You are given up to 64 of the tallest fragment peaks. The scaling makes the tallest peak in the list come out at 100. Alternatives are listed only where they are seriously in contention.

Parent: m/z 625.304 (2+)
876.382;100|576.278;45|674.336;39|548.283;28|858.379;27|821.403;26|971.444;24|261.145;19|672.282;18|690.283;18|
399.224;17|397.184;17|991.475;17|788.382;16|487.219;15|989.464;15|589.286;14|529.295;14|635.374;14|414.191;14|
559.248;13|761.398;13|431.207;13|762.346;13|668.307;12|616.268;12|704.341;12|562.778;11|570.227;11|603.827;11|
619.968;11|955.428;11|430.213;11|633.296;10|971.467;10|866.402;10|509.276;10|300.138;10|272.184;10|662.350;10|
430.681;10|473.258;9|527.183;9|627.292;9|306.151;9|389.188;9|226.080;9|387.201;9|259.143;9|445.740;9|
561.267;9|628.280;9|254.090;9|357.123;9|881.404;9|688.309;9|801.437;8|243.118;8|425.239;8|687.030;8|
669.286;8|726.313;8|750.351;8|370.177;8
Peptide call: SVQNFGAGDILE
Posterior probability: 0.99
Formula: C54H84N14O20; Bonds covered: 6 of 11; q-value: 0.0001; Taxon: Caulobacter vibrioides; Peptide ends: one end was not made by the enzyme
Peak assignments: [(261.145, "y2"), (674.336, "y7"), (821.403, "y8"), (576.278, "b5"), (633.296, "b6"), (704.341, "b7"), (876.382, "b9"), (989.464, "b10"), (559.248, "b5-NH3"), (616.268, "b6-NH3"), (858.379, "b9-H2O"), (971.467, "b10-H2O"), (548.283, "a5"), (399.224, "int(GDIL)")]

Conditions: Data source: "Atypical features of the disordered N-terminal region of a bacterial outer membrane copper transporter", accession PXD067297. Organism(s): Caulobacter vibrioides NA1000. Experimental condition: strain: NA1000; medium: PYE. Protease used: trypsin. Source instrument: timsTOF Pro.